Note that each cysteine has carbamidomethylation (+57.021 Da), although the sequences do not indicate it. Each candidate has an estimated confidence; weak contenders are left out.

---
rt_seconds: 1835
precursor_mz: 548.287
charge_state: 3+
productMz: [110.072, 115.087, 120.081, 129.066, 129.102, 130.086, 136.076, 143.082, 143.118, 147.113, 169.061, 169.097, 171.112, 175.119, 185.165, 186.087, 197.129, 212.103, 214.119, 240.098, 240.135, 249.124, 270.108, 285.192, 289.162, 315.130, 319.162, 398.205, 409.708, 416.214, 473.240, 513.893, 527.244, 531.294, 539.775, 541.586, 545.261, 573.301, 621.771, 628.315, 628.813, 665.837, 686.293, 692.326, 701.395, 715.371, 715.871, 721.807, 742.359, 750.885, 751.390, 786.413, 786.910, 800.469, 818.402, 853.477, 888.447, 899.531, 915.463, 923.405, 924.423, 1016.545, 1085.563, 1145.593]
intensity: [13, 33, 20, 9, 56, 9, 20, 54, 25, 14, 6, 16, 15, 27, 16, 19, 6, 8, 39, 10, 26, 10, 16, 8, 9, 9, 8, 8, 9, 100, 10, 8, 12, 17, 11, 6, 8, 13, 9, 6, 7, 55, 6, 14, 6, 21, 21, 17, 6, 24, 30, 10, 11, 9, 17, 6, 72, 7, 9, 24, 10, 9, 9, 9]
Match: AAAVGQEKPVFEPGDK
Estimated confidence: very strong, 99%
Backbone bonds with an ion: 12 of 15
Fragment matches: a2 115.09, imm(F) 120.08, y1-H2O 129.10, y1-NH3 130.09, b2 143.08, AV-CO internal 143.12, y1 147.11, AV internal 171.11, GQ internal 186.09, PV internal 197.13, b3 214.12, PGD internal 270.11, GQE internal 315.13, y3 319.16, y4-H2O 398.21, y4 416.21, PVFE internal 473.24, y5-H2O 527.24, y5 545.26, y10 2+ 573.30, y11-H2O 2+ 628.32, y11-NH3 2+ 628.81, y12 2+ 665.84, y6 692.33, y13 2+ 715.37, y13 2+ M+1 715.87, y14 2+ 750.89, y14 2+ M+1 751.39, y15 2+ 786.41, y15 2+ M+1 786.91, y8 888.45, y9 1016.55, y10 1145.59

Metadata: Species sampled: Homo sapiens. Fragment ions were generated by HCD.